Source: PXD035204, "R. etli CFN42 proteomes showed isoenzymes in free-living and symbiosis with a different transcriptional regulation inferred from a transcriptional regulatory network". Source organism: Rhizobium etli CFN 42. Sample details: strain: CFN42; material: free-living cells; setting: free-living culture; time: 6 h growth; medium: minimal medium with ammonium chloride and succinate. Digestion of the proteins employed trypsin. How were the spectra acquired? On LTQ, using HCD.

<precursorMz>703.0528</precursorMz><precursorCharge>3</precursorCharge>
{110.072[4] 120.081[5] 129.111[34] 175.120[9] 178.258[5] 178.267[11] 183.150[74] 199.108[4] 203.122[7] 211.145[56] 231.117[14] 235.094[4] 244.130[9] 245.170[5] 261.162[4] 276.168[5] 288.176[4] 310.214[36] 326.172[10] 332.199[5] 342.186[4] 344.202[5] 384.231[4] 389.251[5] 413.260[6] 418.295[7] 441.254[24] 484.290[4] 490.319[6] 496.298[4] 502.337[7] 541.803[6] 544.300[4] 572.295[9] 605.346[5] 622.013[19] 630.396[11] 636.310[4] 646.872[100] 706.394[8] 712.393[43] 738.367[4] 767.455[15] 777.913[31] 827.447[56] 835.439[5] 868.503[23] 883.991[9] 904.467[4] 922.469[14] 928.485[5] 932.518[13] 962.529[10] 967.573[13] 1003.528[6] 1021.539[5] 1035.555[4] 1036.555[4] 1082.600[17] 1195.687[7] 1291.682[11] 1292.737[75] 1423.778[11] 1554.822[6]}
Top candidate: SGVPIVMMPLDVTHQLLTR 0.99
Elemental formula: C93H159N25O26S2 | Calculated monoisotopic mass: 2106.1330 Da | Precursor error: +1.7 ppm | Intensity explained: 79% | Bond coverage: 16 of 18 | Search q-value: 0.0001 | From protein: Inosine-uridine preferring nucleoside hydrolase protein (iunH1, Q2KD98) | Residues: 185-203 | Observed mass: 2106.137 Da | Stretches of unproven order: S1-V3
Peak annotations:
{110.072[4][Imm-H] 120.081[5][?] 129.111[34][?] 175.120[9][y1] 178.258[5][?] 178.267[11][?] 183.150[74][int. PI-CO] 199.108[4][?] 203.122[7][int. VM-CO] 211.145[56][int. PI] 231.117[14][int. VM] 235.094[4][?] 244.130[9][b3] 245.170[5][?] 261.162[4][?] 276.168[5][y2] 288.176[4][?] 310.214[36][int. VPI] 326.172[10][int. PLD] 332.199[5][?] 342.186[4][int. MPL] 344.202[5][int. IVM] 384.231[4][y6²⁺] 389.251[5][y3] 413.260[6][?] 418.295[7][?] 441.254[24][int. PIVM] 484.290[4][y8²⁺] 490.319[6][?] 496.298[4][?] 502.337[7][y4] 541.803[6][y9²⁺] 544.300[4][?] 572.295[9][int. PIVMM] 605.346[5][?] 622.013[19][y16³⁺] 630.396[11][y5] 636.310[4][?] 646.872[100][y11²⁺] 706.394[8][?] 712.393[43][y12²⁺] 738.367[4][?] 767.455[15][y6] 777.913[31][y13²⁺] 827.447[56][y14²⁺] 835.439[5][?] 868.503[23][y7] 883.991[9][y15²⁺] 904.467[4][?] 922.469[14][?] 928.485[5][?] 932.518[13][y16²⁺] 962.529[10][?] 967.573[13][y8] 1003.528[6][?] 1021.539[5][?] 1035.555[4][?] 1036.555[4][?] 1082.600[17][y9] 1195.687[7][y10] 1291.682[11][?] 1292.737[75][y11] 1423.778[11][y12] 1554.822[6][y13]}